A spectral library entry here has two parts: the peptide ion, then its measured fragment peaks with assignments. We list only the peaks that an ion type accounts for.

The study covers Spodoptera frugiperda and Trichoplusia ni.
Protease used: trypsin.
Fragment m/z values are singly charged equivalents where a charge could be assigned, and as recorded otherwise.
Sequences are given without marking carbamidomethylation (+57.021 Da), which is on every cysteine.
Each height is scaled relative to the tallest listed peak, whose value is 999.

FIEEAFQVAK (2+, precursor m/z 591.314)
m=120.081 h=359 = imm(F), m=147.113 h=33 = y1, m=215.139 h=20 = int. IE-CO, m=218.150 h=59 = y2, m=233.165 h=794 = a2, m=241.082 h=16 = int. EE-H2O, m=243.134 h=30 = int. IE, m=259.092 h=29 = int. EE
m=261.160 h=170 = b2, m=276.135 h=49 = int. FQ, m=312.119 h=24 = int. EEA-H2O, m=317.219 h=81 = y3, m=330.130 h=60 = int. EEA, m=347.172 h=54 = int. AFQ, m=375.204 h=20 = int. FQV, m=390.203 h=32 = b3
m=427.266 h=17 = y4-H2O, m=428.254 h=28 = y4-NH3, m=445.277 h=71 = y4, m=476.214 h=34 = int. EAFQ, m=477.201 h=36 = int. EEAF, m=663.384 h=190 = y6, m=774.415 h=23 = y7-H2O, m=792.426 h=269 = y7
m=903.458 h=148 = y8-H2O, m=921.469 h=999 = y8, m=1034.554 h=95 = y9
Confidence in the match: near certain

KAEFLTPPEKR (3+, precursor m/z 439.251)
m=120.081 h=32 = imm(F), m=173.092 h=16 = int. AE-CO, m=175.119 h=103 = y1, m=183.113 h=23 = b2-NH3, m=201.088 h=17 = int. AE, m=265.159 h=60 = y4(2+), m=303.214 h=148 = y2, m=329.181 h=23 = b3
m=348.157 h=30 = int. AEF, m=432.255 h=26 = y3, m=476.251 h=172 = b4, m=512.284 h=27 = y4-NH3, m=529.310 h=669 = y4, m=561.341 h=33 = a5, m=589.337 h=183 = b5, m=626.362 h=999 = y5
m=727.410 h=33 = y6
Confidence in the match: near certain

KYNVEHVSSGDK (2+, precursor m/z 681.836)
m=129.103 h=240 = y1-H2O, m=130.085 h=16 = y1-NH3, m=136.075 h=38 = imm(Y), m=147.112 h=57 = y1, m=274.155 h=19 = b2-H2O, m=278.113 h=53 = int. YN, m=292.166 h=36 = b2, m=319.161 h=42 = y3
m=389.183 h=46 = b3-NH3, m=406.198 h=49 = y4, m=477.283 h=15 = a4, m=493.227 h=151 = y5, m=505.277 h=17 = b4, m=536.254 h=14 = y10(2+), m=592.292 h=98 = y6, m=608.784 h=51 = b11(2+)
m=634.316 h=15 = b5, m=672.830 h=42 = precursor-H2O(2+), m=729.353 h=147 = y7, m=771.371 h=57 = b6, m=840.385 h=19 = y8-H2O, m=858.395 h=180 = y8, m=870.448 h=59 = b7, m=1071.507 h=271 = y10
m=1216.553 h=60 = b11, m=1234.569 h=377 = y11, m=1362.665 h=999 = precursor
Confidence in the match: near certain

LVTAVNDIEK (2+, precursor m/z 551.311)
m=129.102 h=19 = y1-H2O, m=130.086 h=15 = y1-NH3, m=145.097 h=41 = int. TA-CO, m=147.113 h=34 = y1, m=173.092 h=48 = int. TA, m=185.165 h=508 = a2, m=201.124 h=14 = int. VT, m=213.160 h=179 = b2
m=258.145 h=14 = y2-H2O, m=272.162 h=16 = int. VTA, m=276.155 h=30 = y2, m=296.198 h=16 = b3-H2O, m=314.208 h=26 = b3, m=329.146 h=38 = int. VND, m=343.163 h=15 = int. NDI, m=367.234 h=20 = b4-H2O
m=389.242 h=32 = y3, m=400.185 h=14 = int. AVND, m=445.235 h=15 = y8(2+), m=472.204 h=16 = int. NDIE, m=504.265 h=30 = y4, m=618.309 h=143 = y5, m=717.377 h=226 = y6, m=788.416 h=204 = y7
m=871.455 h=20 = y8-H2O, m=872.441 h=18 = y8-NH3, m=889.464 h=999 = y8, m=970.517 h=65 = y9-H2O, m=988.531 h=72 = y9
Confidence in the match: near certain

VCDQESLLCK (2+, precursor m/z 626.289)
m=147.112 h=132 = y1, m=232.111 h=144 = a2, m=260.106 h=240 = b2, m=276.064 h=142 = int. CD, m=307.144 h=501 = y2, m=420.227 h=173 = y3, m=568.237 h=155 = y9-NH3(2+), m=620.340 h=186 = y5
m=992.464 h=999 = y8, m=1152.492 h=218 = y9
Confidence in the match: near certain